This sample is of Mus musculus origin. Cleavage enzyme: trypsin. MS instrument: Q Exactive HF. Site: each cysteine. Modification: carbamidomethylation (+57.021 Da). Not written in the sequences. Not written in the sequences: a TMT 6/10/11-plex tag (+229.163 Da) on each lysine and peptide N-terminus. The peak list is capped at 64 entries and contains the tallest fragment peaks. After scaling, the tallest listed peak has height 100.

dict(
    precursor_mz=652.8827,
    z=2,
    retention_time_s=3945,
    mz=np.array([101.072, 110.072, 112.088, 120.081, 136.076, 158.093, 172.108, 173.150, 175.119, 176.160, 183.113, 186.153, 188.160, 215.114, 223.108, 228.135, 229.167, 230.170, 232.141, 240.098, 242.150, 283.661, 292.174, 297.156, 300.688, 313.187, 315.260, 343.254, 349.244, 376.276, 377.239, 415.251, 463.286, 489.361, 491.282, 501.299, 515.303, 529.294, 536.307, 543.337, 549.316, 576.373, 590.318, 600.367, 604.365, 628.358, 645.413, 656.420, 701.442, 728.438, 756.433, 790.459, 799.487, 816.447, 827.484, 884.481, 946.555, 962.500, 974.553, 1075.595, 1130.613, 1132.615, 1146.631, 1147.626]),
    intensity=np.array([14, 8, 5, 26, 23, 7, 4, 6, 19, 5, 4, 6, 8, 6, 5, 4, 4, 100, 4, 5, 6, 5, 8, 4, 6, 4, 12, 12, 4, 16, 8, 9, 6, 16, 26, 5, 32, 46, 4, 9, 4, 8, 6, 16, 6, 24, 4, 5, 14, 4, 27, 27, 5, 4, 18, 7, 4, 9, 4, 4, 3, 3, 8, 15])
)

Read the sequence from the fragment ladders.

The precursor has m/z 652.8827 and charge 2+, which gives a neutral mass of 1303.751 Da.

y ladder from the C-terminus, baseline water + proton = 19.018:
y1 175.119: +156.101 = R
y2 232.141: +57.022 = G
y? 549.316: +317.175 = residues left unassigned
y? 790.459: +241.143 = a gap that could be L/I + Q
y? 962.500: +172.041 = a gap that could be D + G
From the final y ion to the full peptide (MH+): 342.26 = L/I with the terminal +229.16

b-ion series, N-terminus onward, starting at 1.007 (a proton):
b1 343.254: +342.247 = L/I with the terminal +229.16
b3 515.303: +172.049 = a gap that could be D + G
b? 827.484: +312.181 = residues left unassigned
b? 974.553: +147.069 = F
Whole peptide (MH+, less water) minus the last b ion: 312.19 = a gap consistent with R + R

Given the precursor mass, the b ion at 827.484 and the y ion at 549.316 break bonds that are 71.03 apart: A
Given the precursor mass, the b ion at 974.553 and the y ion at 232.141 break bonds that are 99.07 apart: V

Partial sequence: L[gap 172.049][gap 241.143]AFVGR. Each L may be isoleucine.

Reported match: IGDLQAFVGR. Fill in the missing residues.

- GD: calculated 172.048, observed 172.049
- LQ: calculated 241.143, observed 241.143
The whole peptide comes to 1303.745 Da, against 1303.751 measured.

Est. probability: 99%
Marked peaks: 230.170 intact tag; 515.303 b3; 790.459 y7; 120.081 F immonium; 175.119 y1; 827.484 b6; 101.072 Q immonium; 315.260 a1; 343.254 b1; 962.500 y9; 158.093 y1-NH3; 215.114 y2-NH3; 799.487 a6; 112.088 R-NH3 immonium; 549.316 y5; 974.553 b7; 232.141 y2; 313.187 int(LQA); 946.555 a7